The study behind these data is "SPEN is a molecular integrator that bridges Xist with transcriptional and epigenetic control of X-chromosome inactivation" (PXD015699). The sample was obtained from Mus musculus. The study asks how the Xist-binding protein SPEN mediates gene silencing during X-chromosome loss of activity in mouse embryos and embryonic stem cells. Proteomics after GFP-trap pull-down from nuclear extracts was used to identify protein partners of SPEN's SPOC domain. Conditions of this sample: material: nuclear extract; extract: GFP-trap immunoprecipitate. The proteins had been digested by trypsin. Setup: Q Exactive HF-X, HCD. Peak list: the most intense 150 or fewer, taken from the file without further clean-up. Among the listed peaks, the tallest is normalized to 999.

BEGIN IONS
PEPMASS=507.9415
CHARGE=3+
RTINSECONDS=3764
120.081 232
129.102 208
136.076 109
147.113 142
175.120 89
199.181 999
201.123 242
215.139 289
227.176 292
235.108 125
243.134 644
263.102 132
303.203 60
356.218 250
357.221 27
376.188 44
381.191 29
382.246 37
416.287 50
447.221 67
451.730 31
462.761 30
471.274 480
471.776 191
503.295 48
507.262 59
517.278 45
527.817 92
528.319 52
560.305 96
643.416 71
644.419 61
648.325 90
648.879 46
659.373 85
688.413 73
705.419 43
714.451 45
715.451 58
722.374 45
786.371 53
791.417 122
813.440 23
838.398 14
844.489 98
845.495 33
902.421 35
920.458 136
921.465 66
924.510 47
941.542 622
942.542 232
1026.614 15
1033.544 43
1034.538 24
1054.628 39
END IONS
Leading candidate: LIDFLECGKTNLR - very strong
Formula: C67H112N18O20S
Error: +0.4 ppm
Share of listed intensity explained: 31%
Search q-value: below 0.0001
Source protein: Probable ATP-dependent RNA helicase DDX5 (Ddx5, Q61656)
Measured neutral mass: 1520.803 Da
Labelled peaks:
175.120 → y1
503.295 → y4
688.413 → y6
791.417 → y7
920.458 → y8
1033.544 → y9
517.278 → y9^2
648.325 → y11^2
227.176 → b2
451.730 → y8-H2O^2
199.181 → a2
376.188 → int(IDF)
120.081 → imm(F)
921.465 → y8+i
Apparently also in the isolation window: LLELLPGKVLNGEK/3 at m/z 508.31, with y1 147.113, b3 356.218, y4 447.221, y5 560.305, y6 659.373, y8 844.489, y9 941.542, y10 1054.628